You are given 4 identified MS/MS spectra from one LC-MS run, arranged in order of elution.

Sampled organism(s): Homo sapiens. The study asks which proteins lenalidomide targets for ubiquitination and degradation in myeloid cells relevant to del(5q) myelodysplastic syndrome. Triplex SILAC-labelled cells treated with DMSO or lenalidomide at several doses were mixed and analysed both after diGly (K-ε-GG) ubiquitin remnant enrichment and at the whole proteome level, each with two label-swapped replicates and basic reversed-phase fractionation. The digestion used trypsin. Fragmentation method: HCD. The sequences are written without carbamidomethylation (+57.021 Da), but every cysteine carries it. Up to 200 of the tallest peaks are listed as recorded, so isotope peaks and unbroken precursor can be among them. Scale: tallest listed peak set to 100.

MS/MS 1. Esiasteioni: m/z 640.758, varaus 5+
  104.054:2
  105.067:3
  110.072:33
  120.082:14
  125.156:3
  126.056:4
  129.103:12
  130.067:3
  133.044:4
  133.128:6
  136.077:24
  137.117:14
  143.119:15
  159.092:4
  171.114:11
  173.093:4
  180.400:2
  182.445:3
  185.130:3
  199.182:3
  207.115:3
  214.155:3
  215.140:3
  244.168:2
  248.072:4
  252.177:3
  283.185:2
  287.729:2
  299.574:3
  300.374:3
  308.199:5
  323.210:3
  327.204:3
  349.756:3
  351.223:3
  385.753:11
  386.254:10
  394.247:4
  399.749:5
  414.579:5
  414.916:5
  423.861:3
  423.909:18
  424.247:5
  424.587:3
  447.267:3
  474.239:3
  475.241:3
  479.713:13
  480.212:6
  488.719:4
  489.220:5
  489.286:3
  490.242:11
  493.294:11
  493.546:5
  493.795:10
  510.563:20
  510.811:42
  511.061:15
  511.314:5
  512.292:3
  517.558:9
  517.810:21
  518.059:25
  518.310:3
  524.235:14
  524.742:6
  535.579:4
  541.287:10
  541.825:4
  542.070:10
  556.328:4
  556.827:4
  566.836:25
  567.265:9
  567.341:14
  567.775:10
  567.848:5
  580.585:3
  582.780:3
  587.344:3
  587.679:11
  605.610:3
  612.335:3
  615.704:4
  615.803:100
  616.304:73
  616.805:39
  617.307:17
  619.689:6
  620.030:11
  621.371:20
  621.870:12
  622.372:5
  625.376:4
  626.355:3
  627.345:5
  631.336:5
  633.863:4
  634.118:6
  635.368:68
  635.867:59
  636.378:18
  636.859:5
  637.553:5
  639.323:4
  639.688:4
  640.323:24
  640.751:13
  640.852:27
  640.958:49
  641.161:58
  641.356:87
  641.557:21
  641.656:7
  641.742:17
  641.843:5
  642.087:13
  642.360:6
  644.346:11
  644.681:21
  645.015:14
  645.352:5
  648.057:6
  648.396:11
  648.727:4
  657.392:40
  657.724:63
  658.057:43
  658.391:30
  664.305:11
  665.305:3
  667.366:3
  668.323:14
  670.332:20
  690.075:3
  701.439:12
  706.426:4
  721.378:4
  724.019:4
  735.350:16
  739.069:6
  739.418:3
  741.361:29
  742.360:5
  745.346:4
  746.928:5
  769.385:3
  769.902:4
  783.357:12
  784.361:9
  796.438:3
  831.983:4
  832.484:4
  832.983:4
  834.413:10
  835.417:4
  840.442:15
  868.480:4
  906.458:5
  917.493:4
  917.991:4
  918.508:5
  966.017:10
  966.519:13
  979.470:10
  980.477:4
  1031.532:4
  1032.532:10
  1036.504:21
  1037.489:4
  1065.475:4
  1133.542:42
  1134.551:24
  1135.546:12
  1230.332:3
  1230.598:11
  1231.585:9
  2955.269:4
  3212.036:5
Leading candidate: RRPLPPASSLGHPPAKPPLPPGPVDMQSFR
Certainty: 90%
Theoretical neutral mass: 3198.7237 Da; Species: Homo sapiens
Annotated peaks: y5 at 668.323 | y6 at 783.357 | y8 at 979.470 | y8²⁺ at 490.242 | y9 at 1036.504 | y10 at 1133.542 | y10²⁺ at 567.265 | y11 at 1230.598 | y11²⁺ at 615.803 | y14²⁺ at 769.385 | y17²⁺ at 917.493 | y18²⁺ at 966.017 | y18³⁺ at 644.346 | b11²⁺ at 566.836 | b12²⁺ at 635.368 | b12³⁺ at 423.909 | b15³⁺ at 512.292 | b16²⁺ at 831.983 | b17³⁺ at 587.344 | b18³⁺ at 619.689 | b19³⁺ at 657.392 | b12-H2O²⁺ at 626.355 | precursor⁵⁺ at 640.751 | internal PLP at 308.199 | internal KPP at 323.210 | internal PPAK at 394.247 | immonium M at 104.054 | immonium H at 110.072 | immonium F at 120.082 | b12³⁺ 13C at 424.247 | b11²⁺ 13C at 567.341 | y11²⁺ 13C at 616.304 | y11²⁺ 13C2 at 616.805 | y11²⁺ 13C3 at 617.307 | b12²⁺ 13C at 635.867 | y18³⁺ 13C at 644.681 | y18³⁺ 13C2 at 645.015 | y18³⁺ 13C3 at 645.352 | b19³⁺ 13C at 657.724 | b19³⁺ 13C2 at 658.057 | b19³⁺ 13C3 at 658.391 | y6 13C at 784.361 | b16²⁺ 13C at 832.484 | b16²⁺ 13C2 at 832.983 | y17²⁺ 13C at 917.991 | y18²⁺ 13C at 966.519 | y8 13C at 980.477 | y10 13C at 1134.551 | y10 13C2 at 1135.546

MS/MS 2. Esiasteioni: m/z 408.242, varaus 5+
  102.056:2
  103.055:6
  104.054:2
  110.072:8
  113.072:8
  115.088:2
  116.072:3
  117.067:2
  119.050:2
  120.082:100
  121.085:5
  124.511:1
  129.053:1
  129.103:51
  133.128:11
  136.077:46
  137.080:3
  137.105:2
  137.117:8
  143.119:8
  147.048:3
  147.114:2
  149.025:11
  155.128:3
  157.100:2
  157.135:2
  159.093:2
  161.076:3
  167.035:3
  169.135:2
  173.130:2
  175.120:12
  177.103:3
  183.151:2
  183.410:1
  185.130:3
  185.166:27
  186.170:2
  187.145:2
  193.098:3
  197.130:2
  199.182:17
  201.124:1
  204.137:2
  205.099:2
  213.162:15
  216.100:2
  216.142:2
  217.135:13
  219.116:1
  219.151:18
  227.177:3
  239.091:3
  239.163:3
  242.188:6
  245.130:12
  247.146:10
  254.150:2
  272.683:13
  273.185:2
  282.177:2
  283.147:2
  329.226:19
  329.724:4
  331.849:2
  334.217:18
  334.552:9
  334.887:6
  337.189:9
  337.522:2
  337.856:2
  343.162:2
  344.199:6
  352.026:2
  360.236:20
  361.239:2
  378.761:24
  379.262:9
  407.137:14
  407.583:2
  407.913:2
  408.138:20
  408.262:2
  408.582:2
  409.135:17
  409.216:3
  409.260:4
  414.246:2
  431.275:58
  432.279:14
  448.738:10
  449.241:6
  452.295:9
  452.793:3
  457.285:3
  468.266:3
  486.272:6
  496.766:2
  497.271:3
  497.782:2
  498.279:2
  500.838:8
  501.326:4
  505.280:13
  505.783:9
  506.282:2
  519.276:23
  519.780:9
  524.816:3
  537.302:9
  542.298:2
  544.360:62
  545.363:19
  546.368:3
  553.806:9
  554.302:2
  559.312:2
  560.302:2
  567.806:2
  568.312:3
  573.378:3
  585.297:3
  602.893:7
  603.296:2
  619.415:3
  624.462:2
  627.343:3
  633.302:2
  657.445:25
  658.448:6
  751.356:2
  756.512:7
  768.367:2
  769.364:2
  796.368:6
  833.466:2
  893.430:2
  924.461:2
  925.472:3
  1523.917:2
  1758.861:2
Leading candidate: LKDANKFGYPFVIIAGKR
Certainty: 99%
Theoretical neutral mass: 2036.1571 Da; Species: Homo sapiens
Annotated peaks: y1 at 175.120 | y3 at 360.236 | y4 at 431.275 | y4²⁺ at 216.142 | y5 at 544.360 | y5²⁺ at 272.683 | y6 at 657.445 | y6²⁺ at 329.226 | y7 at 756.512 | y7²⁺ at 378.761 | y8²⁺ at 452.295 | y9³⁺ at 334.217 | b2 at 242.188 | b5 at 542.298 | b9²⁺ at 519.276 | b10²⁺ at 567.806 | y4-NH3 at 414.246 | internal IA-CO at 157.135 | internal FG-CO at 177.103 | internal IA at 185.130 | internal VI-CO at 185.166 | internal II-CO at 199.182 | internal FG at 205.099 | internal VI at 213.162 | internal PF-CO at 217.135 | internal FV-CO at 219.151 | internal II at 227.177 | internal PF at 245.130 | internal FV at 247.146 | internal PFV at 344.199 | internal PFVI at 457.285 | immonium F at 120.082 | immonium Y at 136.077 | immonium F 13C at 121.085 | immonium Y 13C at 137.080 | internal VI-CO 13C at 186.170 | y5²⁺ 13C at 273.185 | y6²⁺ 13C at 329.724 | y9³⁺ 13C at 334.552 | y9³⁺ 13C2 at 334.887 | y3 13C at 361.239 | y7²⁺ 13C at 379.262 | y4 13C at 432.279 | y8²⁺ 13C at 452.793 | b9²⁺ 13C at 519.780 | y5 13C at 545.363 | y5 13C2 at 546.368 | y6 13C at 658.448

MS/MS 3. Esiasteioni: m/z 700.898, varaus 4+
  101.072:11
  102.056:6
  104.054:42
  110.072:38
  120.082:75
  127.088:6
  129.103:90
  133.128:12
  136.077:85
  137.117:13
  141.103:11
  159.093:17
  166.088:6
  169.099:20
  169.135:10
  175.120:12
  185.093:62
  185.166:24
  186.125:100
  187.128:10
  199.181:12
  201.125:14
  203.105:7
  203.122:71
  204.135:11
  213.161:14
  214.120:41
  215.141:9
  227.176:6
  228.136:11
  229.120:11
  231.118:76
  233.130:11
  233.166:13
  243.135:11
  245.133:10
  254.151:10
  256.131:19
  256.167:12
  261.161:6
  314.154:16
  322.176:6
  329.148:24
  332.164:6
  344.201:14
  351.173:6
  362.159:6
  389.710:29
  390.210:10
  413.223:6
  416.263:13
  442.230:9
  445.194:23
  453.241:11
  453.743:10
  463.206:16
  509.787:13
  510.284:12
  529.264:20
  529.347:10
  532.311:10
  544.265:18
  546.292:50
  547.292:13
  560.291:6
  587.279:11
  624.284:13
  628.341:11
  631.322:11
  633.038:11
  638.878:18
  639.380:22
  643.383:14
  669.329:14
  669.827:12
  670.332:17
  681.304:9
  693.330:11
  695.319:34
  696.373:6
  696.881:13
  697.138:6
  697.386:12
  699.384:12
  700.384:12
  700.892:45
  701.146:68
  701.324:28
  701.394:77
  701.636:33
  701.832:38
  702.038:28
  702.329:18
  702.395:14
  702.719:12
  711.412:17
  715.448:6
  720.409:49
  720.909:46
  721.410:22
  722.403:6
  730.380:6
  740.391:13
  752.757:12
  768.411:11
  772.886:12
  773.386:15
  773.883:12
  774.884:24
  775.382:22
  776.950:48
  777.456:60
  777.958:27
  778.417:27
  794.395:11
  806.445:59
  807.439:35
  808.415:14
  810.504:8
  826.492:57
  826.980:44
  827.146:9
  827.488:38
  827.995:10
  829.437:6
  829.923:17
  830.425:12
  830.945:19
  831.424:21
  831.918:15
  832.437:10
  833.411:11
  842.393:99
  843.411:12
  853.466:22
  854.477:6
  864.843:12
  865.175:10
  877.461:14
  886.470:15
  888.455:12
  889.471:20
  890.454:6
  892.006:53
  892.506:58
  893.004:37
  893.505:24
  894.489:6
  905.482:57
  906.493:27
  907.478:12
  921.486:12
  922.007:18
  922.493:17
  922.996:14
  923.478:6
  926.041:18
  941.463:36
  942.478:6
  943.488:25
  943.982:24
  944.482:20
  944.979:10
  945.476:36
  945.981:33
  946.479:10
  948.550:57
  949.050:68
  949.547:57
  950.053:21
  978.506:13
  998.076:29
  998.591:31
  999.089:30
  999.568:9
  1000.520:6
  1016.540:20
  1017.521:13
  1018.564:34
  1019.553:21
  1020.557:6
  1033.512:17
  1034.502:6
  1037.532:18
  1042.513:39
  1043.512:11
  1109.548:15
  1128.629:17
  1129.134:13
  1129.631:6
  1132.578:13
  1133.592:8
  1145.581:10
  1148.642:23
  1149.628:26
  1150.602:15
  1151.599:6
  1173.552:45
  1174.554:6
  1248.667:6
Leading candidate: KTTTNPYVLMVLYKDKVYNIQIR
Certainty: 99%
Theoretical neutral mass: 2799.5357 Da; Species: Homo sapiens
Annotated peaks: y1 at 175.120 | y3 at 416.263 | y4 at 529.347 | y5 at 643.383 | y6 at 806.445 | y9 at 1148.642 | y10²⁺ at 638.878 | y11²⁺ at 720.409 | y12²⁺ at 776.950 | y13²⁺ at 826.492 | y14²⁺ at 892.006 | y15²⁺ at 948.550 | y16²⁺ at 998.076 | b5 at 546.292 | b6²⁺ at 322.176 | b8 at 905.482 | b8²⁺ at 453.241 | b9 at 1018.564 | b9²⁺ at 509.787 | b11 at 1248.667 | y11-H2O²⁺ at 711.412 | b5-NH3 at 529.264 | b8-NH3 at 888.455 | b10-NH3 at 1132.578 | precursor⁴⁺ at 700.892 | internal VLM at 344.201 | immonium Q at 101.072 | immonium M at 104.054 | immonium Y at 136.077 | b8²⁺ 13C at 453.743 | b9²⁺ 13C at 510.284 | b5 13C at 547.292 | y10²⁺ 13C at 639.380 | precursor⁴⁺ 13C at 701.146 | precursor⁴⁺ 13C2 at 701.394 | y11²⁺ 13C at 720.909 | y11²⁺ 13C2 at 721.410 | y12²⁺ 13C at 777.456 | y12²⁺ 13C2 at 777.958 | y14²⁺ 13C at 892.506 | y14²⁺ 13C2 at 893.004 | y14²⁺ 13C3 at 893.505 | b8 13C at 906.493 | y15²⁺ 13C at 949.050 | y15²⁺ 13C2 at 949.547 | y15²⁺ 13C3 at 950.053

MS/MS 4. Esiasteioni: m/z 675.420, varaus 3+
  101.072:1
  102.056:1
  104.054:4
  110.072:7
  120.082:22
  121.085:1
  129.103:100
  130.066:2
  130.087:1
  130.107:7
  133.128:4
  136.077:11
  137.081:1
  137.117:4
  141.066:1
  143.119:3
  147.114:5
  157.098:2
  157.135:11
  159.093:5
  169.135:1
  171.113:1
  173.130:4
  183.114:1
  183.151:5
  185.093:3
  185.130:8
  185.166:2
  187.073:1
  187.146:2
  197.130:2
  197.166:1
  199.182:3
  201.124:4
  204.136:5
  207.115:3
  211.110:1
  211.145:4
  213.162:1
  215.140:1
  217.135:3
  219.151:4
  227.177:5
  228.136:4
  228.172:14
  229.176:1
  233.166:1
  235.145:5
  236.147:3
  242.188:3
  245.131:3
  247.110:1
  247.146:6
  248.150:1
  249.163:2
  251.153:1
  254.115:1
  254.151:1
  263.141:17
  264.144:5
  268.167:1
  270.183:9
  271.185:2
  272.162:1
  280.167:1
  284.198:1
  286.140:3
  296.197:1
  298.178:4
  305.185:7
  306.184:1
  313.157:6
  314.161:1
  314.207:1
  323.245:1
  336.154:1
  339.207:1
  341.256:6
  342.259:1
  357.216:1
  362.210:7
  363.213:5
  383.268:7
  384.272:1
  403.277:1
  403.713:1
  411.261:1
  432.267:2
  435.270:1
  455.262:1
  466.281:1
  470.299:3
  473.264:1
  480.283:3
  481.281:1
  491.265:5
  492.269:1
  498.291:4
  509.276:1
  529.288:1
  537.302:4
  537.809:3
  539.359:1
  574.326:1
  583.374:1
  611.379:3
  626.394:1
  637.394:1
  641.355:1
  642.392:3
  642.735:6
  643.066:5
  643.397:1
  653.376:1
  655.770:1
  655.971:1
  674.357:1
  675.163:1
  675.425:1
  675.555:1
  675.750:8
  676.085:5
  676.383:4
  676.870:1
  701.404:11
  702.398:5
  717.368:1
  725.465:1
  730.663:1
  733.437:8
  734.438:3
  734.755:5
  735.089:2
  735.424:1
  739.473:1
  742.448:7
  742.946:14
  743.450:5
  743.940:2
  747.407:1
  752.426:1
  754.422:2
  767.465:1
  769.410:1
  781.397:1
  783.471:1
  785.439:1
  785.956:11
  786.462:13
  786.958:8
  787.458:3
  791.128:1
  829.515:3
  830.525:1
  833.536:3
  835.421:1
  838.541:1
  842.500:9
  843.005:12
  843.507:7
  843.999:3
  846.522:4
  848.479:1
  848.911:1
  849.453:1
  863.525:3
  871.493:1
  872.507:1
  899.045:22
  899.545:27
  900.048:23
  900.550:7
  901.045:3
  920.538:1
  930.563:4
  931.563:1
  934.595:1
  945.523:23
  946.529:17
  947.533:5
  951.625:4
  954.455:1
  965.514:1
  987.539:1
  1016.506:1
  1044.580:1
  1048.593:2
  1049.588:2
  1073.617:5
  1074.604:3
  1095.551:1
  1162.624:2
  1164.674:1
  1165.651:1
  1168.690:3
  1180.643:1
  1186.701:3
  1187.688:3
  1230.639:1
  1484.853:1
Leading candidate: VKLLSPSILKPFPLWTGK
Certainty: 99%
Theoretical neutral mass: 2023.2234 Da; Species: Homo sapiens
Annotated peaks: y1 at 147.114 | y2 at 204.136 | y3 at 305.185 | y4 at 491.265 | y6 at 701.404 | y7 at 848.479 | y8 at 945.523 | y8²⁺ at 473.264 | y9 at 1073.617 | y10 at 1186.701 | y13²⁺ at 742.448 | y14²⁺ at 785.956 | y15²⁺ at 842.500 | y16²⁺ at 899.045 | y17³⁺ at 642.392 | b2 at 228.172 | b3 at 341.256 | b7 at 725.465 | b8 at 838.541 | b9 at 951.625 | y1-H2O at 129.103 | y1-NH3 at 130.087 | y10-H2O at 1168.690 | y13-H2O²⁺ at 733.437 | b2-NH3 at 211.145 | b3-H2O at 323.245 | b8-NH3²⁺ at 411.261 | b9-NH3 at 934.595 | b17-H2O²⁺ at 930.563 | internal LSP-H2O at 280.167 | internal LLS-H2O at 296.197 | internal LSP at 298.178 | internal LLS at 314.207 | internal PSILK at 539.359 | immonium F at 120.082 | immonium W at 159.093 | immonium F 13C at 121.085 | y1-H2O 13C at 130.107 | b2 13C at 229.176 | b3 13C at 342.259 | y4 13C at 492.269 | y14²⁺ 13C at 786.462 | y14²⁺ 13C2 at 786.958 | y14²⁺ 13C3 at 787.458 | y15²⁺ 13C at 843.005 | y15²⁺ 13C2 at 843.507 | y16²⁺ 13C at 899.545 | y16²⁺ 13C2 at 900.048 | y16²⁺ 13C3 at 900.550 | y8 13C at 946.529 | y8 13C2 at 947.533